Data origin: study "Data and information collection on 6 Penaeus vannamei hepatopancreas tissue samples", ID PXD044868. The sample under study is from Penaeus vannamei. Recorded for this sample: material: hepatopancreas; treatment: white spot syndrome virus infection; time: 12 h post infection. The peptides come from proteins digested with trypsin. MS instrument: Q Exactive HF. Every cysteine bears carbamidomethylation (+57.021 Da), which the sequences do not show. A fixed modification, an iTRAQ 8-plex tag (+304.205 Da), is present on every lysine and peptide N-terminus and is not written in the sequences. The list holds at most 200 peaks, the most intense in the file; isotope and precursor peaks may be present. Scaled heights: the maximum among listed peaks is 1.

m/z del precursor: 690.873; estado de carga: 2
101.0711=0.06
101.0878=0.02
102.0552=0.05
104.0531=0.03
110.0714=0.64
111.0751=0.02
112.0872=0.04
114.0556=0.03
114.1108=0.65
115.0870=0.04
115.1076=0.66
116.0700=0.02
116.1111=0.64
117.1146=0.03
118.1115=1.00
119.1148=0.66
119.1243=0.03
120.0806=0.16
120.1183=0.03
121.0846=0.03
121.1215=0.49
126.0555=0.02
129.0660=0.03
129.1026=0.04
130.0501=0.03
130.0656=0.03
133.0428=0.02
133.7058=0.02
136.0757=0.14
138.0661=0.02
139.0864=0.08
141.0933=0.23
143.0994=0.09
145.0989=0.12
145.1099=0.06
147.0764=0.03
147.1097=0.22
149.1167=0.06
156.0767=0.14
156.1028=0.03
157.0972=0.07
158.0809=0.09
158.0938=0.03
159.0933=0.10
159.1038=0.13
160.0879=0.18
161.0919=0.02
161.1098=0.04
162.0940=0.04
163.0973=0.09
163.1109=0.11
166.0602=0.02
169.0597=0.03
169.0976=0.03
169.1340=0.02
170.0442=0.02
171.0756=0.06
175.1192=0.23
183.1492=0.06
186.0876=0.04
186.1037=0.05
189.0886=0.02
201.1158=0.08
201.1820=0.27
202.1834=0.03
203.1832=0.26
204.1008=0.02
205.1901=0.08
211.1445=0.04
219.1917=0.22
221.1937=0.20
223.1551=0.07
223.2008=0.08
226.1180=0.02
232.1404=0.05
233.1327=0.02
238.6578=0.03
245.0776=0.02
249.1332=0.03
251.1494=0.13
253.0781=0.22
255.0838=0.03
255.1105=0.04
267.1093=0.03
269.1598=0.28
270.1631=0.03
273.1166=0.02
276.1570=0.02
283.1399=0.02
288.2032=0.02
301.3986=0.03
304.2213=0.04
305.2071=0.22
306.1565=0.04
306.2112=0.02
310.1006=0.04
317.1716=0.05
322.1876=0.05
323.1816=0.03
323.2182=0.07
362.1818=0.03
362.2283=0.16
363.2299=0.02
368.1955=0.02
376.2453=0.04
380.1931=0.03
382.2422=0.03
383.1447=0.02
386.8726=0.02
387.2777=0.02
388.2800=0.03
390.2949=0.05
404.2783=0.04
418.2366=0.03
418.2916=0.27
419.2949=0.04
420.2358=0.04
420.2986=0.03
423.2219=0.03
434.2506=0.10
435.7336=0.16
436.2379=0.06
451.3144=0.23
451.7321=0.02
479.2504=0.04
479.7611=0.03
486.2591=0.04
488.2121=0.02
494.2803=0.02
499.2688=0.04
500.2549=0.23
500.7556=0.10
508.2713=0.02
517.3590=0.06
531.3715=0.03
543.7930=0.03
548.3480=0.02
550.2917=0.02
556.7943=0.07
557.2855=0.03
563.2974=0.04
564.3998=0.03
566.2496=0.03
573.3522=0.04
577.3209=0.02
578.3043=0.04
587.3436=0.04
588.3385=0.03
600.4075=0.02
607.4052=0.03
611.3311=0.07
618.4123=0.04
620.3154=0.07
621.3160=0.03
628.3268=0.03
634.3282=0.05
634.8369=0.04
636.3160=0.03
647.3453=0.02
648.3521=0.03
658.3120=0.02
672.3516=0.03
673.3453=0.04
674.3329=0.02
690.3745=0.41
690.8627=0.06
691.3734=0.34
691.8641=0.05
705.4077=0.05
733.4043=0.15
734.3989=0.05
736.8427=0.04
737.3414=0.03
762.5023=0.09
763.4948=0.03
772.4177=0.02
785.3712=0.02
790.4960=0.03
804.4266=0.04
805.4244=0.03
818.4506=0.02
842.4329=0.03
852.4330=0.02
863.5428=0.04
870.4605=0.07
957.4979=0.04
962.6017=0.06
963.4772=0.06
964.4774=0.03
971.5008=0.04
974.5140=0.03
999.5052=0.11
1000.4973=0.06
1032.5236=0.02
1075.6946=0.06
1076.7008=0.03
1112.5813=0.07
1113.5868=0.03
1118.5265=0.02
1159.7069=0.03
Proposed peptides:
  EEGLHELHI | 98%
Molecular formula: C54[13C]7H97N16[15N]O19; Matched intensity: 41%; Bond coverage: 7 of 8; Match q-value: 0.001; Peptide ends: one end was not made by the enzyme; Order taken from the database: H8-I9
Peak annotations:
269.1598 → y2
382.2422 → y3
648.3521 → y5
818.4506 → y7
434.2506 → b1
563.2974 → b2
620.3154 → b3
733.4043 → b4
870.4605 → b5
435.7336 → b5 2+
999.5052 → b6
500.2549 → b6 2+
1112.5813 → b7
556.7943 → b7 2+
251.1494 → y2-H2O
852.4330 → b5-H2O
705.4077 → a4
971.5008 → a6
362.1818 → internal LHE-H2O
380.1931 → internal LHE
102.0552 → E immonium
110.0714 → H immonium
114.1108 → reporter
115.1076 → reporter
116.1111 → reporter
117.1146 → reporter
118.1115 → reporter
119.1148 → reporter
120.1183 → reporter
121.1215 → reporter
111.0751 → H immonium isotope
270.1631 → y2 isotope
436.2379 → b5 2+ isotope
500.7556 → b6 2+ isotope
621.3160 → b3 isotope
1113.5868 → b7 isotope